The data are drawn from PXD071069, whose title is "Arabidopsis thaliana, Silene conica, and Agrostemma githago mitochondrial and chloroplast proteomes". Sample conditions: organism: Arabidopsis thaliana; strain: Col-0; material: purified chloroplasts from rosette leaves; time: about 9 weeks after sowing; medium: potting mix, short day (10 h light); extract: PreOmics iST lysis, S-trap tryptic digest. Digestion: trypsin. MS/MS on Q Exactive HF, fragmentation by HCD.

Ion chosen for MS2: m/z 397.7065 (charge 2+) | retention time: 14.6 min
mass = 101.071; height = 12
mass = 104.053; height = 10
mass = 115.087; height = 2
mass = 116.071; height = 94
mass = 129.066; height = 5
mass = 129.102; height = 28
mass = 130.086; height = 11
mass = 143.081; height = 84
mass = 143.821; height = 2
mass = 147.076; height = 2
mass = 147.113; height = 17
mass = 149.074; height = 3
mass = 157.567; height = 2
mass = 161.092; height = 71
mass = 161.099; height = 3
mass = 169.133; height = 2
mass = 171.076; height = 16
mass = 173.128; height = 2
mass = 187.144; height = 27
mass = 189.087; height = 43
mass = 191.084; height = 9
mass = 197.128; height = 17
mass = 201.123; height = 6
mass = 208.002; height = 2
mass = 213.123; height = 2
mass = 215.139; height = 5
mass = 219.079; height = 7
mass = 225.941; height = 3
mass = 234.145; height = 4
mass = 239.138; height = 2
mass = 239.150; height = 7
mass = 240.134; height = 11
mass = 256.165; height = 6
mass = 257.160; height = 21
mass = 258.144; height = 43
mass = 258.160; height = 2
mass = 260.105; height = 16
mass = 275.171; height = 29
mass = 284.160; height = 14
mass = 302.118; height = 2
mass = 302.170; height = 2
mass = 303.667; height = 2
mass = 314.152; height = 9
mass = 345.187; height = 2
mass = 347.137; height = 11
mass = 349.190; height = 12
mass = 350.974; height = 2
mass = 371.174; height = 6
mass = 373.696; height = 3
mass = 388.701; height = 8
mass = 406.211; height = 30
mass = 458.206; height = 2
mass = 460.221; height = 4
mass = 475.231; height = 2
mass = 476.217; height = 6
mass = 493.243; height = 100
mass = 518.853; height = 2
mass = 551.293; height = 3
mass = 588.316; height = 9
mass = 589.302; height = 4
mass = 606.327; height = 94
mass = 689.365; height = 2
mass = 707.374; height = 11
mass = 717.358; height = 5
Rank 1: STLSMQK
Certainty: 99%
PTMs: none
Molecular formula: C32H59N9O12S
Monoisotopic mass: 793.4004 Da
Share of listed intensity explained: 71%
Measured neutral mass: 793.398 Da
Order not shown by the fragments: none
Assigned peaks: 101.071 imm(Q); 104.053 imm(M); 129.102 y1-H2O; 130.086 y1-NH3; 147.113 y1; 161.092 a2; 171.076 b2-H2O; 173.128 LS-CO internal; 187.144 TL-CO internal; 189.087 b2; 191.084 SM-CO internal; 197.128 TL-H2O internal; 201.123 LS internal; 215.139 TL internal; 219.079 SM internal; 257.160 y2-H2O; 258.144 y2-NH3; 260.105 MQ internal; 275.171 y2; 284.160 b3-H2O; 302.170 b3; 303.667 y5++; 345.187 y6-H2O++; 347.137 SMQ internal; 388.701 precursor-H2O++; 406.211 y3; 460.221 LSMQ internal; 475.231 y4-H2O; 476.217 y4-NH3; 493.243 y4; 588.316 y5-H2O; 589.302 y5-NH3; 606.327 y5; 689.365 y6-H2O; 707.374 y6